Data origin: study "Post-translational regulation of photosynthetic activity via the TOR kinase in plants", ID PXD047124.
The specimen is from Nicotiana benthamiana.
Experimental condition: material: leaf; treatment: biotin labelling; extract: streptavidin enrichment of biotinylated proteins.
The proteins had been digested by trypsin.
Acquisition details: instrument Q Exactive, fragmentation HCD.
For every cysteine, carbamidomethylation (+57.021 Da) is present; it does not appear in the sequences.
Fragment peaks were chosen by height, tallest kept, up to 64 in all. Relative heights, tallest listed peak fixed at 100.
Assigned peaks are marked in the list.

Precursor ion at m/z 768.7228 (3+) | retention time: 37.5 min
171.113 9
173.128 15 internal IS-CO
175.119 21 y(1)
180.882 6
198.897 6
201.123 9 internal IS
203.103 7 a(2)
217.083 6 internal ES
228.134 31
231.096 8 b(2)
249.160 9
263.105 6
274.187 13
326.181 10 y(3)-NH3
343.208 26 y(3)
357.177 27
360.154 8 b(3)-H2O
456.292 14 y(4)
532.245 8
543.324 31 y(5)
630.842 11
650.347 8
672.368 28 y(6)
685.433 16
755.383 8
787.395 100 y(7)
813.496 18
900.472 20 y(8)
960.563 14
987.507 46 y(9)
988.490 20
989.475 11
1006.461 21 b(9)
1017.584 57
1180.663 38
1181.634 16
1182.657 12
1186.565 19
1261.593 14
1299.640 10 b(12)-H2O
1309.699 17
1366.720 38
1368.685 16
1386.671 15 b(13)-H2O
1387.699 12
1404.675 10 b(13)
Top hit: ETFFISHGSPTLSIDESLPAR
Est. probability: 99%
Alternatives: none found
Modifications: none
Formula: C103H158N26O34
Monoisotopic mass: 2303.1434 Da
Cleavages seen: 10 of 20
Neutral mass: 2303.147 Da
Order taken from the database: E1-T2, F3-S9, P10-L12, P19-A20